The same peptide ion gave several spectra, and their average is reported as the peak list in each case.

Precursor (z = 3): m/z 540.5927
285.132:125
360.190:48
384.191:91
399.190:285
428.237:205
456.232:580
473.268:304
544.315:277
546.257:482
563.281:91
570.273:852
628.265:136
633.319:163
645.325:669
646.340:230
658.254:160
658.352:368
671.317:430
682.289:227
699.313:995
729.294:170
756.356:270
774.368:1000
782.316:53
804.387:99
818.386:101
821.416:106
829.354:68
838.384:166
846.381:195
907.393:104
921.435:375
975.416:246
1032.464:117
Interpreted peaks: 399.190 -> y3 +HDK, 546.257 -> y4 +F, 645.325 -> y5 +V, 774.368 -> y6 +E, 921.435 -> y7 +F, 456.232 -> b4, 570.273 -> b5 +N, 699.313 -> b6 +E, 846.381 -> b7 +F, 975.416 -> b8 +E, 756.356 -> y6-H2O, 1032.464 -> y8-H2O, 682.289 -> b6-NH3, 829.354 -> b7-NH3, 428.237 -> a4, 671.317 -> a6, 818.386 -> a7, 285.132 -> int FH, 384.191 -> int VFH
Call: RAPMNEFEVFHDK
Estimated confidence: 0.99
Mods: none
Theoretical neutral mass: 1618.7562 Da
Matched intensity: 75%
Stretches of unproven order: R1-M4, H11-K13

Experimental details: Sampled organism(s): Zea mays. How were the ions fragmented? By CID.